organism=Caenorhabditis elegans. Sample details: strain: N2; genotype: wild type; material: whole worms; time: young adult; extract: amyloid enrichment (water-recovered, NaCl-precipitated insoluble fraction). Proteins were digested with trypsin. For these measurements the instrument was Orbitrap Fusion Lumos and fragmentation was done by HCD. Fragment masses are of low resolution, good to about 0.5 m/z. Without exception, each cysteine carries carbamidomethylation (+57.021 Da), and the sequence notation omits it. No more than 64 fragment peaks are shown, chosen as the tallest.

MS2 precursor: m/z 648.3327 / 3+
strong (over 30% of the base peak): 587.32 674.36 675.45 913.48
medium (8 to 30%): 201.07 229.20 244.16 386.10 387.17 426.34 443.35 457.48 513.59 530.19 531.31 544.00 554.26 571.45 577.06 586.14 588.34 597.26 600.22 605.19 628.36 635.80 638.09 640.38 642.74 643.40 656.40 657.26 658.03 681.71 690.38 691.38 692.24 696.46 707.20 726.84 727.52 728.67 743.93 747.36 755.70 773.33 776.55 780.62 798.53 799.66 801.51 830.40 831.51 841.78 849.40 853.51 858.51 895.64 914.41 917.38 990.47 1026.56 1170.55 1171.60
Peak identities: 386.10: y(4); 443.35: y(5); 457.48: b(9)++; 530.19: y(6); 586.14: b(12)++; 587.32: y(7); 588.34: y(7) 13C; 628.36: b(6); 656.40: y(8)-H2O; 674.36: y(8); 675.45: y(8) 13C; 773.33: y(9); 780.62: y(17)++; 798.53: b(8); 830.40: y(10); 831.51: y(10) 13C; 913.48: b(9); 914.41: b(9) 13C; 917.38: y(11); 1026.56: b(10); 1170.55: b(12)
Best match: KLAAEN(deam)GLDLSGVSGSGPGGR
Match confidence: 0.90
Next best: nothing close
Modifications: deamidation on N6
Molecular formula: C80H135N25O31
Monoisotopic mass: 1941.9756 Da
Error: +0.4 ppm
Matched intensity: 51%
Cleavages seen: 12 of 20
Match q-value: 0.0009
Organism: Caenorhabditis elegans
Neutral mass: 1941.976 Da